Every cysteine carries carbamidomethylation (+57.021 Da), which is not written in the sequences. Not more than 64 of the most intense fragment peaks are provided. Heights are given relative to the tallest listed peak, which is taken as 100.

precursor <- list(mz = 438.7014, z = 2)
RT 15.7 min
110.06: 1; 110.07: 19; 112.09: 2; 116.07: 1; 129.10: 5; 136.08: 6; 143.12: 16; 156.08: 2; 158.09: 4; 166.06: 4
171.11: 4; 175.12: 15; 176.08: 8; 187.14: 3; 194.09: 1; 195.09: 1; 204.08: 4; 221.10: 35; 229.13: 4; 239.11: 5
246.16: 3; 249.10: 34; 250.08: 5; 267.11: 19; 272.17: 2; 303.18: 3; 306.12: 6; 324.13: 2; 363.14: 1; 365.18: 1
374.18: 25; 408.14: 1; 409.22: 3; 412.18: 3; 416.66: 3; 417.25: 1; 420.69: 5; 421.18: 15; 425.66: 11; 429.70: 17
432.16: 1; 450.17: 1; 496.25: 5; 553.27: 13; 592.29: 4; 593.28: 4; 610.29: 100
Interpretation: EHGGSYAR
Probability correct: 99%
Mods: none; Chemical formula: C36H53N13O13; Error: -0.4 ppm; Explained intensity: 68%; Cleavages seen: 7 of 7; From protein: Plasmalemma vesicle-associated protein (PLVAP, Q9BX97); Neutral mass: 875.388 Da
Annotation: y1 175.12, y2 246.16, y3 409.22, y4 496.25, y5 553.27, y6 610.29, y7^2 374.18, b2 267.11, b3 324.13, y1-NH3 158.09, y2-NH3 229.13, y6-H2O 592.29, y7-H2O^2 365.18, b2-H2O 249.10, b3-H2O 306.12, b4-H2O 363.14, b5-H2O 450.17, a2 239.11, prec-H2O^2 429.70, int(HG) 195.09, imm(H) 110.07, imm(R-NH3) 112.09, imm(Y) 136.08

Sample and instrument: Sampled organism(s): Homo sapiens. The technique used to fragment the peptides was HCD.